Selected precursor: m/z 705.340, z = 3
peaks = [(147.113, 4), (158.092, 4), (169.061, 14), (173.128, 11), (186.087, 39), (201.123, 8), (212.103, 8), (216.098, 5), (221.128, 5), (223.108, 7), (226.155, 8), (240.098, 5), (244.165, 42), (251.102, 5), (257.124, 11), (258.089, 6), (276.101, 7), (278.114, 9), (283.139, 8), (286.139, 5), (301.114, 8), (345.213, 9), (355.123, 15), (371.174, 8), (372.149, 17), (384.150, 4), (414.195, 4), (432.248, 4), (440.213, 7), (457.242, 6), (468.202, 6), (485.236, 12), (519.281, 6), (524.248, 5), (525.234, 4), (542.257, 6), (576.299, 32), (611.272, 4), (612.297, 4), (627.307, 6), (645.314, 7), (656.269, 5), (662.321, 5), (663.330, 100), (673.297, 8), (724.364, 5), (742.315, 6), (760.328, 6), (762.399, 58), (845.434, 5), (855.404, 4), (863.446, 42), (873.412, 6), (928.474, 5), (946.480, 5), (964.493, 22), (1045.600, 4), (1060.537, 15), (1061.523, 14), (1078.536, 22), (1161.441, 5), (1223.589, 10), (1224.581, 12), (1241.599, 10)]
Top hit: ANADLGMSLYNTTVSGSSTPK
Confidence: confident
Modifications: none
Elemental formula: C88H144N24O34S
Theoretical neutral mass: 2112.9997 Da
Intensity explained: 84%
Bonds covered: 19 of 20
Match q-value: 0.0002
Peak labels: 663.330 = y7; 762.399 = y8; 244.165 = y2; 863.446 = y9; 186.087 = b2; 576.299 = y6; 1078.536 = y11; 964.493 = y10; 372.149 = b4; 355.123 = b4-NH3; 169.061 = b2-NH3; 485.236 = b5; 1224.581 = y12-NH3; 173.128 = internal SL-CO; 257.124 = b3; 1223.589 = y12-H2O; 1241.599 = y12; 278.114 = internal YN; 345.213 = y3; 226.155 = y2-H2O; 673.297 = b7; 201.123 = internal SL; 301.114 = internal NAD; 276.101 = internal GMS; 645.314 = y7-H2O; 457.242 = a5; 519.281 = y5; 760.328 = b8; 542.257 = b6; 258.089 = internal GMS-H2O; 742.315 = b8-H2O; 873.412 = b9; 286.139 = internal DLG; 656.269 = b7-NH3; 946.480 = y10-H2O; 216.098 = internal NT; 524.248 = b6-H2O; 845.434 = y9-H2O; 240.098 = b3-NH3; 525.234 = b6-NH3; 855.404 = b9-H2O; 147.113 = y1; 414.195 = internal NADL; 432.248 = y4; 612.297 = y12-H2O²⁺; 158.092 = a2

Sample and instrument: This one is from Segatella baroniae B14. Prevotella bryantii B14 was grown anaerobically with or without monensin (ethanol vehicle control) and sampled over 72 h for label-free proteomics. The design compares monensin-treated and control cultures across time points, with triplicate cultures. The digest was prepared with trypsin. The measurements used Q Exactive HF as the mass spectrometer and HCD for fragmentation.